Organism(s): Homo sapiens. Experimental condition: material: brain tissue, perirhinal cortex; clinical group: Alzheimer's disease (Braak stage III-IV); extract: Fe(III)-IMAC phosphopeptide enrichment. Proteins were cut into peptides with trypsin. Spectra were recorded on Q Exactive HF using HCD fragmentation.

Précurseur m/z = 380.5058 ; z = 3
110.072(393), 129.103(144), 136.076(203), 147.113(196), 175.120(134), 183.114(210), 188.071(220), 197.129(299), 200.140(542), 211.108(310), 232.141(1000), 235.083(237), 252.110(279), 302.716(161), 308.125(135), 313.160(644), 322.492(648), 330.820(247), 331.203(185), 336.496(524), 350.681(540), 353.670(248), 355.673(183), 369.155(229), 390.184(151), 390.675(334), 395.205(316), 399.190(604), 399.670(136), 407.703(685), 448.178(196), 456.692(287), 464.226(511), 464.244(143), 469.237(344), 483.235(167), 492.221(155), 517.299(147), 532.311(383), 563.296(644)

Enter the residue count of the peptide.
9 residues in total.

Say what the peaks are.
y1+ +R = 175.12, y2+ +G = 232.14, y3+ +Y = 395.21, y6++ +HVS[Phospho] = 399.67, y7++ +N = 456.69, y4-H3PO4+ = 464.23, y5-H3PO4+ = 563.30, y6-H3PO4++ = 350.68, y7-H3PO4++ = 407.70, y7-NH3++ = 448.18, y8-H3PO4++ = 464.24, b2-NH3+ = 211.11, a2+ = 200.14, int(NH) = 252.11, H immonium = 110.07, Y immonium = 136.08

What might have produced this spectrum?
NLNHVS[Phospho]YGR
Chance of being right: 0.99

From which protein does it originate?
Glutamate dehydrogenase 2, mitochondrial (GLUD2, P49448), residues 445 to 453; the same sequence is also encoded elsewhere (other genes: 1).

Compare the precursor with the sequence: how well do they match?
The expected m/z is 380.5046, making the error +3.1 ppm.

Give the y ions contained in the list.
y1, y2, y3, y6 and y7.